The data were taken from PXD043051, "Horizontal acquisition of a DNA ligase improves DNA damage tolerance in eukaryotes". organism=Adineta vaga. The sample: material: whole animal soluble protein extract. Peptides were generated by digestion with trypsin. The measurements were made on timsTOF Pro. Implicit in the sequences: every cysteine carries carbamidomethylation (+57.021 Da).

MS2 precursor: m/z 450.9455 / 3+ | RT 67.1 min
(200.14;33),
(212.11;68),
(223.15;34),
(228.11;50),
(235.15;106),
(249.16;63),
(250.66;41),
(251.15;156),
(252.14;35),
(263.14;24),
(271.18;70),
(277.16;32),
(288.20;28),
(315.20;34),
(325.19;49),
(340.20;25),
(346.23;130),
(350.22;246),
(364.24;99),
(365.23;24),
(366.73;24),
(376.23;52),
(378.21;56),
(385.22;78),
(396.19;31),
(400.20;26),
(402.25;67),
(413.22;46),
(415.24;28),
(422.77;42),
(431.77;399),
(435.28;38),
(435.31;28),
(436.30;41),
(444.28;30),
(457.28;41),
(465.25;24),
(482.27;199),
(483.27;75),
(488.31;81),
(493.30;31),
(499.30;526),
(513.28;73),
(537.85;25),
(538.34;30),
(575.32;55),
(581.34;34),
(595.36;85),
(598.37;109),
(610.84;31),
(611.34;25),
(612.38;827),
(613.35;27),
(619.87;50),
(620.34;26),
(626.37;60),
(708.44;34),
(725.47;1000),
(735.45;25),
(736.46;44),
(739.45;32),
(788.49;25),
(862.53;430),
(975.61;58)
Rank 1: LYVIHLLPNLR (0.99)
Mods: none
Calculated monoisotopic mass: 1349.8183 Da
Mass error: -2.7 ppm
Explained intensity: 77%
Observed mass: 1349.815 Da
Residues whose order the peaks leave open: L1-Y2, L10-R11
Ions assigned:
(200.14;33) [unassigned],
(212.11;68) [internal PN],
(223.15;34) [unassigned],
(228.11;50) [unassigned],
(235.15;106) [unassigned],
(249.16;63) [a2],
(250.66;41) [unassigned],
(251.15;156) [internal IH],
(252.14;35) [unassigned],
(263.14;24) [unassigned],
(271.18;70) [y2-NH3],
(277.16;32) [b2],
(288.20;28) [y2],
(315.20;34) [unassigned],
(325.19;49) [internal LPN],
(340.20;25) [unassigned],
(346.23;130) [unassigned],
(350.22;246) [internal VIH],
(364.24;99) [internal IHL],
(365.23;24) [unassigned],
(366.73;24) [unassigned],
(376.23;52) [b3],
(378.21;56) [unassigned],
(385.22;78) [y3-NH3],
(396.19;31) [unassigned],
(400.20;26) [unassigned],
(402.25;67) [y3],
(413.22;46) [unassigned],
(415.24;28) [unassigned],
(422.77;42) [unassigned],
(431.77;399) [y7++],
(435.28;38) [unassigned],
(435.31;28) [unassigned],
(436.30;41) [unassigned],
(444.28;30) [unassigned],
(457.28;41) [unassigned],
(465.25;24) [unassigned],
(482.27;199) [y4-NH3],
(483.27;75) [unassigned],
(488.31;81) [y8++],
(493.30;31) [unassigned],
(499.30;526) [y4],
(513.28;73) [internal YVIH],
(537.85;25) [y9++],
(538.34;30) [unassigned],
(575.32;55) [unassigned],
(581.34;34) [unassigned],
(595.36;85) [y5-NH3],
(598.37;109) [a5],
(610.84;31) [unassigned],
(611.34;25) [unassigned],
(612.38;827) [y5],
(613.35;27) [unassigned],
(619.87;50) [unassigned],
(620.34;26) [unassigned],
(626.37;60) [b5],
(708.44;34) [y6-NH3],
(725.47;1000) [y6],
(735.45;25) [unassigned],
(736.46;44) [unassigned],
(739.45;32) [b6],
(788.49;25) [unassigned],
(862.53;430) [y7],
(975.61;58) [y8]